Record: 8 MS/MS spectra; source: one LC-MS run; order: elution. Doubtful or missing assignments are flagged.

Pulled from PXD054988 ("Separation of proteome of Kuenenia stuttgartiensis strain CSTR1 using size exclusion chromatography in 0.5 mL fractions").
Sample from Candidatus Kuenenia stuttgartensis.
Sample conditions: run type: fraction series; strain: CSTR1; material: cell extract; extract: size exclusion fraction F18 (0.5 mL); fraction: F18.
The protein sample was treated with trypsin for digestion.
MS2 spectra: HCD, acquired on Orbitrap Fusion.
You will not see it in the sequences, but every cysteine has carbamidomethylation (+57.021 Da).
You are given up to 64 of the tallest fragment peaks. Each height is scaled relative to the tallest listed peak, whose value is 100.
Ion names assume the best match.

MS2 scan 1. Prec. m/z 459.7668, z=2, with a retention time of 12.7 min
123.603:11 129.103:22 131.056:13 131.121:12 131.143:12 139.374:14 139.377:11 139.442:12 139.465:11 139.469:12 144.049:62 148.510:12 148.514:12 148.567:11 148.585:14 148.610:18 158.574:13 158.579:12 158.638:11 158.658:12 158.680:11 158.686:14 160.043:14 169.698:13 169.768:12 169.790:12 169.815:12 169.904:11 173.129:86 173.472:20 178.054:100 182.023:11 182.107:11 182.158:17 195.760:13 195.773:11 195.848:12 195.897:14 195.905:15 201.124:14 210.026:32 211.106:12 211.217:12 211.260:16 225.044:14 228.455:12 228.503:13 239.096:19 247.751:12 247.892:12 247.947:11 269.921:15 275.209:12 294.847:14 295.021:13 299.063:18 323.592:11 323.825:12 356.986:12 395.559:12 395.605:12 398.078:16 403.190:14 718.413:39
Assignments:
275.209 → y(2) +KK
718.413 → y(6)
201.124 → b(2) +SL
129.103 → y(1)-18
173.129 → a(2)
Candidates, best first:
#1 SLNTDIKK 70%
Measured neutral mass: 917.519 Da

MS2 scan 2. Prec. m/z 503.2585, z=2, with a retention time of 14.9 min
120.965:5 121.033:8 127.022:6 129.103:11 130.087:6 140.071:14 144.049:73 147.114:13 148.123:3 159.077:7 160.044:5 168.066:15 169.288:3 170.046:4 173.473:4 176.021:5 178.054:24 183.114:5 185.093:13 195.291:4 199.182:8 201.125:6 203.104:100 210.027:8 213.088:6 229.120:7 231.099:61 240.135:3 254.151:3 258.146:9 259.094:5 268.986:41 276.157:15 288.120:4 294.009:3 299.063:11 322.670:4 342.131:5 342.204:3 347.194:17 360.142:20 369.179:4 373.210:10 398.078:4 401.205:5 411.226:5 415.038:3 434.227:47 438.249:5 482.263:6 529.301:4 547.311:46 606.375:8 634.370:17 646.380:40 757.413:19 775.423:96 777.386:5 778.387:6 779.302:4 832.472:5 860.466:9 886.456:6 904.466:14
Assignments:
147.114 → y(1) +K
276.157 → y(2) +E
347.194 → y(3) +A
434.227 → y(4) +S
547.311 → y(5) +L
646.380 → y(6) +V
775.423 → y(7) +E
904.466 → y(8) +E
231.099 → b(2) +TE
360.142 → b(3) +E
129.103 → y(1)-18
130.087 → y(1)-17
258.146 → y(2)-18
529.301 → y(5)-18
757.413 → y(7)-18
886.456 → y(8)-18
213.088 → b(2)-18
342.131 → b(3)-18
203.104 → a(2)
159.077 → int SA
183.114 → int LS-18
201.125 → int LS
229.120 → int EV
259.094 → int EE
288.120 → int SAE
342.204 → int EVL
401.205 → int LSAE
Candidates, best first:
#1 TEEVLSAEK 99%
PTMs: none | Theoretical neutral mass: 1004.5026 Da | Mass error: -0.2 ppm | Explained intensity: 62% | Measured neutral mass: 1004.502 Da

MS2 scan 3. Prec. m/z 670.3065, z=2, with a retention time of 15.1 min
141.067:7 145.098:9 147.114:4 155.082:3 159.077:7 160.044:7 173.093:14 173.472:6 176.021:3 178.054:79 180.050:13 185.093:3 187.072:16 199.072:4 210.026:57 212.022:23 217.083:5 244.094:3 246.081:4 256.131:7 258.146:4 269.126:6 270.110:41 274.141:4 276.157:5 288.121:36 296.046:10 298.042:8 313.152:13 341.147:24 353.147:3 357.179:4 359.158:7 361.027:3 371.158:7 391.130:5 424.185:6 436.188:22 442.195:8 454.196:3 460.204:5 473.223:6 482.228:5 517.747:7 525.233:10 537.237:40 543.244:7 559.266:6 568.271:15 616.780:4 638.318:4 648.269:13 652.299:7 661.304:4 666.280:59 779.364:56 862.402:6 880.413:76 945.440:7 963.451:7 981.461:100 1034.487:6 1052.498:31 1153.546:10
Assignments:
147.114 → y(1) +K
276.157 → y(2) +E
436.188 → y(3) +C
537.237 → y(4) +T
666.280 → y(5) +E
779.364 → y(6) +I
880.413 → y(7) +T
981.461 → y(8) +T
1052.498 → y(9) +A
1153.546 → y(10) +T
187.072 → b(2) +AD
288.121 → b(3) +T
359.158 → b(4) +A
460.204 → b(5) +T
258.146 → y(2)-18
648.269 → y(5)-18
862.402 → y(7)-18
963.451 → y(8)-18
482.228 → y(8)-18(2+)
1034.487 → y(9)-18
517.747 → y(9)-18(2+)
568.271 → y(10)-18(2+)
270.110 → b(3)-18
341.147 → b(4)-18
442.195 → b(5)-18
543.244 → b(6)-18
159.077 → a(2)
661.304 → prec-18(2+)
145.098 → int TA-28
155.082 → int TA-18
173.093 → int TA
199.072 → int DT-18
217.083 → int DT
256.131 → int TAT-18
274.141 → int TAT
391.130 → int ETC
Candidates, best first:
#1 ADTATTIETCEK 99%
PTMs: only the fixed ones | Theoretical neutral mass: 1338.5973 Da | Mass error: +0.8 ppm | Explained intensity: 68% | Measured neutral mass: 1338.598 Da

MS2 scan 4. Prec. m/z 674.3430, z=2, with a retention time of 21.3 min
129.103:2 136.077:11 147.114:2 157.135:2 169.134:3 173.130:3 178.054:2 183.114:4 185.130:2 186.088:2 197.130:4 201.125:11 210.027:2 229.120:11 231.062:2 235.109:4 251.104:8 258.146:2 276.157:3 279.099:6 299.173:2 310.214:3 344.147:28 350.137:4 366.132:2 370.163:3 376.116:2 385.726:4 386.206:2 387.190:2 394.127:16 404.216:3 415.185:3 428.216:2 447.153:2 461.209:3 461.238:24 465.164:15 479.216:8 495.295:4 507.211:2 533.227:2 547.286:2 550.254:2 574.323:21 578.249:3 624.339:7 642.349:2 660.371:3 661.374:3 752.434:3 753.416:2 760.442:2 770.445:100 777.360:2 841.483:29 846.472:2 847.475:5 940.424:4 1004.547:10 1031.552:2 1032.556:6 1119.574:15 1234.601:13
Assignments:
147.114 → y(1) +K
276.157 → y(2) +E
404.216 → y(3) +Q
461.238 → y(4) +G
574.323 → y(5) +I
770.445 → y(7) +PV
385.726 → y(7)(2+)
841.483 → y(8) +A
1004.547 → y(9) +Y
1119.574 → y(10) +D
1234.601 → y(11) +D
229.120 → b(2) +ID
344.147 → b(3) +D
507.211 → b(4) +Y
578.249 → b(5) +A
129.103 → y(1)-18
258.146 → y(2)-18
386.206 → y(3)-18
387.190 → y(3)-17
752.434 → y(7)-18
753.416 → y(7)-17
201.125 → a(2)
479.216 → a(4)
550.254 → a(5)
169.134 → int PV-28
186.088 → int GQ
197.130 → int PV
231.062 → int DD
235.109 → int YA
251.104 → int DY-28
279.099 → int DY
299.173 → int IGQ
310.214 → int PVI
350.137 → int DYA
394.127 → int DDY
428.216 → int IGQE
465.164 → int DDYA
495.295 → int PVIGQ
624.339 → int PVIGQE
136.077 → Imm-Y
Candidates, best first:
#1 IDDYAPVIGQEK 99%
PTMs: none | Theoretical neutral mass: 1346.6718 Da | Mass error: -0.3 ppm | Explained intensity: 86% | Measured neutral mass: 1346.671 Da

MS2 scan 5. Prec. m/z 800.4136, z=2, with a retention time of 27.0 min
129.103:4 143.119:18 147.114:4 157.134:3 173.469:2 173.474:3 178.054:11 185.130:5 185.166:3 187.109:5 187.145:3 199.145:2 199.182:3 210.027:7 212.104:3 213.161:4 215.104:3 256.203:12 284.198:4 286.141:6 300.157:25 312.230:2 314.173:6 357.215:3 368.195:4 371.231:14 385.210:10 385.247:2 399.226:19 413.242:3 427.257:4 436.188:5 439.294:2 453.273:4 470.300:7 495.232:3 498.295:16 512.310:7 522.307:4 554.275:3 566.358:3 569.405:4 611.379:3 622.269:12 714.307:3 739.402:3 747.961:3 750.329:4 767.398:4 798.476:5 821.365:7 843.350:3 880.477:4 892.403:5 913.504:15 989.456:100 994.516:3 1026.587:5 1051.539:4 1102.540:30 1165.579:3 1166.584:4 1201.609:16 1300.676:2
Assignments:
147.114 → y(1) +K
436.188 → y(3) +CE
622.269 → y(4) +W
750.329 → y(5) +Q
821.365 → y(6) +A
892.403 → y(7) +A
989.456 → y(8) +P
495.232 → y(8)(2+)
1102.540 → y(9) +L
1201.609 → y(10) +V
1300.676 → y(11) +V
185.130 → b(2) +LA
300.157 → b(3) +D
399.226 → b(4) +V
498.295 → b(5) +V
611.379 → b(6) +L
129.103 → y(1)-18
157.134 → a(2)
371.231 → a(4)
470.300 → a(5)
185.166 → int VL-28
187.109 → int DV-28
199.145 → int VV
213.161 → int VL
215.104 → int DV
286.141 → int ADV
312.230 → int VVL
314.173 → int DVV
368.195 → int PAAQ
385.210 → int ADVV
427.257 → int DVVL
554.275 → int PAAQW
714.307 → int PAAQWC
Candidates, best first:
#1 LADVVLPAAQWCEK 99%
PTMs: only the fixed ones | Theoretical neutral mass: 1598.8127 Da | Mass error: -0.0 ppm | Explained intensity: 68% | Measured neutral mass: 1598.813 Da

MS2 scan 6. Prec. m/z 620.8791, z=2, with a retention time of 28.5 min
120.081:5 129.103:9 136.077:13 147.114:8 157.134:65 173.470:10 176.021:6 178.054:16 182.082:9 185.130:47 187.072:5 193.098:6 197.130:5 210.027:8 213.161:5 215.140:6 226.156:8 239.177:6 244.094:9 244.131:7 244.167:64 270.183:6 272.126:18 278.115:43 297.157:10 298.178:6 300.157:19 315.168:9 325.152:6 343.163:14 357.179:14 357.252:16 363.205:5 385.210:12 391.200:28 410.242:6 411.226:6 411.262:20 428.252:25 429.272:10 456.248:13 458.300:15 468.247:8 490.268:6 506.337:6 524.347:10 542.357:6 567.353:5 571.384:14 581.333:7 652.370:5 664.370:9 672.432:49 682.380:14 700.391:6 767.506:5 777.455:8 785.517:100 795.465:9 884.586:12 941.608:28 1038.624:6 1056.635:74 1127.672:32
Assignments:
147.114 → y(1) +K
244.167 → y(2) +P
357.252 → y(3) +L
458.300 → y(4) +T
571.384 → y(5) +L
672.432 → y(6) +T
785.517 → y(7) +L
884.586 → y(8) +V
941.608 → y(9) +G
1056.635 → y(10) +D
1127.672 → y(11) +A
185.130 → b(2) +LA
300.157 → b(3) +D
357.179 → b(4) +G
456.248 → b(5) +V
129.103 → y(1)-18
226.156 → y(2)-18
767.506 → y(7)-18
1038.624 → y(10)-18
652.370 → b(7)-18
157.134 → a(2)
428.252 → a(5)
187.072 → int AD
197.130 → int LT-18
213.161 → int VL
215.140 → int LT
244.094 → int ADG
270.183 → int GVL
272.126 → int DGV
343.163 → int ADGV
385.210 → int DGVL
429.272 → int LTLT
Candidates, best first:
#1 LADGVLTLTLPK 99%
PTMs: none | Theoretical neutral mass: 1239.7438 Da | Mass error: -0.2 ppm | Explained intensity: 69% | Measured neutral mass: 1239.744 Da

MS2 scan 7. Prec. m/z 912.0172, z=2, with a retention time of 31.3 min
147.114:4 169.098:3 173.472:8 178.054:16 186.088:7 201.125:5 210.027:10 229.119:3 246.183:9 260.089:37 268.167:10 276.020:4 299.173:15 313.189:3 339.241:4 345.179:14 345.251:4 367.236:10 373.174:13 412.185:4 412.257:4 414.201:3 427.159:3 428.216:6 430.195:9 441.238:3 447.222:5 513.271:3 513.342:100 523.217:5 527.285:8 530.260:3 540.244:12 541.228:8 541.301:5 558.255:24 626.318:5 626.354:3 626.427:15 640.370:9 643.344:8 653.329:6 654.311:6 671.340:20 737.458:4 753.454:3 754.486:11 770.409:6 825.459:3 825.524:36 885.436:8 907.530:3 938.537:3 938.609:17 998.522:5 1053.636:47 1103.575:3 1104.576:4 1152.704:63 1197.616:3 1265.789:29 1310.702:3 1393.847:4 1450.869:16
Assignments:
147.114 → y(1) +K
246.183 → y(2) +V
345.251 → y(3) +V
513.342 → y(5) +PA
626.427 → y(6) +I
754.486 → y(7) +Q
825.524 → y(8) +A
938.609 → y(9) +I
1053.636 → y(10) +D
1152.704 → y(11) +V
1265.789 → y(12) +I
1393.847 → y(13) +Q
1450.869 → y(14) +G
260.089 → b(3) +SGD
373.174 → b(4) +I
430.195 → b(5) +G
558.255 → b(6) +Q
671.340 → b(7) +I
770.409 → b(8) +V
885.436 → b(9) +D
998.522 → b(10) +I
1197.616 → b(12) +AQ
1310.702 → b(13) +I
737.458 → y(7)-17
412.185 → b(5)-18
540.244 → b(6)-18
541.228 → b(6)-17
653.329 → b(7)-18
654.311 → b(7)-17
345.179 → a(4)
530.260 → a(6)
643.344 → a(7)
169.098 → int PA
186.088 → int GQ
201.125 → int DI-28
229.119 → int DI
268.167 → int PAV
299.173 → int IGQ
313.189 → int IAQ
367.236 → int PAVV
412.257 → int IGQI
414.201 → int DIGQ
428.216 → int DIAQ
Candidates, best first:
#1 SGDIGQIVDIAQIPAVVK 99%
PTMs: none | Theoretical neutral mass: 1822.0200 Da | Mass error: -0.1 ppm | Explained intensity: 85% | Measured neutral mass: 1822.020 Da

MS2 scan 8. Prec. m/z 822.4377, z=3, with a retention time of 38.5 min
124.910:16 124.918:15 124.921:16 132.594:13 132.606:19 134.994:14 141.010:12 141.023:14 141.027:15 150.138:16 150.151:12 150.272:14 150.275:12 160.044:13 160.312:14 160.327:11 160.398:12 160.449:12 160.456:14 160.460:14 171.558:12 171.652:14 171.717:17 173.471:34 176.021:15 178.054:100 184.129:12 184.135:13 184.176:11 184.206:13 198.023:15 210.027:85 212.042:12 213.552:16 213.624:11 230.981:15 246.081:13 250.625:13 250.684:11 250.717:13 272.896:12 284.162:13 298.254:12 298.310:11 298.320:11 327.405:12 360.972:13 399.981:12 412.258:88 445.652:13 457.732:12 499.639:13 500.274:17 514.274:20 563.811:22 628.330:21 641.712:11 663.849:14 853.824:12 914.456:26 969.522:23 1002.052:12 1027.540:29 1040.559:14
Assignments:
412.258 → y(4)
969.522 → y(10)
1040.559 → y(11) +A
914.456 → b(8)
457.732 → b(8)(2+)
1027.540 → b(9) +I
514.274 → b(9)(2+)
563.811 → b(10)(2+) +V
628.330 → b(11)(2+) +E
663.849 → b(12)(2+) +A
Candidates, best first:
#1 RGNEIACIIVEAVAGNMGVVPPAK 90%
PTMs: only the fixed ones | Theoretical neutral mass: 2464.2930 Da | Mass error: -0.7 ppm | Explained intensity: 23% | Measured neutral mass: 2464.291 Da